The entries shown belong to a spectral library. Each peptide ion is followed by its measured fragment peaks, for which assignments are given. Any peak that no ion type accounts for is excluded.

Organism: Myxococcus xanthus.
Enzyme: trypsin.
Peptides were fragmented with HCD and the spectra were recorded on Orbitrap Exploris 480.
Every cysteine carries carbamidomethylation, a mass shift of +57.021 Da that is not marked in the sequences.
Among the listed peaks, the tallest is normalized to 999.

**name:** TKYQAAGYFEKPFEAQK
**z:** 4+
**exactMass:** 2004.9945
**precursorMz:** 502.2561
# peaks
258.145 / 178 "y2-NH3"
288.144 / 129 "b5-NH3^2"
292.129 / 223 "AGY internal"
296.658 / 145 "b5^2"
346.210 / 171 "y3"
360.688 / 112 "b7^2"
368.158 / 100 "GYF internal"
375.200 / 99 "y9^3"
424.230 / 191 "y7^2"
475.247 / 145 "y4"
562.292 / 778 "y9^2"
575.288 / 187 "b5-NH3"
592.313 / 330 "b5"
643.823 / 159 "y10^2"
644.318 / 351 "b11^2"
663.336 / 108 "b6"
672.334 / 882 "y11^2"
702.358 / 141 "b7-H2O"
703.351 / 135 "b7-NH3"
707.860 / 179 "y12^2"
708.363 / 228 "y12^2 isotope"
719.372 / 999 "y6"
847.454 / 248 "y7"
976.512 / 157 "y8"
1123.586 / 100 "y9"
$$$$
Confidence: confident, 99%

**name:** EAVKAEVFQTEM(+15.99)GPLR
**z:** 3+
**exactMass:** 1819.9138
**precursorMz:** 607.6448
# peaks
263.162 / 74 "y5-CH4SO^2"
295.160 / 75 "y5^2"
300.155 / 107 "b3"
359.681 / 64 "y6^2"
385.255 / 179 "y3"
401.201 / 66 "y7-H2O^2"
428.252 / 223 "b4"
428.731 / 67 "b8-H2O^2"
442.277 / 715 "y4"
465.226 / 137 "y8-H2O^2"
481.278 / 120 "b5-H2O"
499.284 / 65 "b5"
525.315 / 271 "y5-CH4SO"
538.767 / 87 "y9-H2O^2"
543.291 / 109 "b10-H2O^2"
589.314 / 599 "y5"
601.645 / 92 "precursor-H2O^3"
610.323 / 158 "b6-H2O"
628.333 / 205 "b6"
654.354 / 187 "y6-CH4SO"
700.351 / 67 "y6-H2O"
709.388 / 720 "b7-H2O"
718.356 / 443 "y6"
727.399 / 462 "b7"
755.404 / 503 "y7-CH4SO"
801.400 / 74 "y7-H2O"
802.418 / 97 "y14-NH3^2"
819.402 / 999 "y7"
874.471 / 254 "b8"
883.468 / 134 "y8-CH4SO"
929.457 / 103 "y8-H2O"
930.431 / 207 "y8-NH3"
947.464 / 220 "y8"
1002.526 / 80 "b9"
$$$$
Confidence: confident, 99%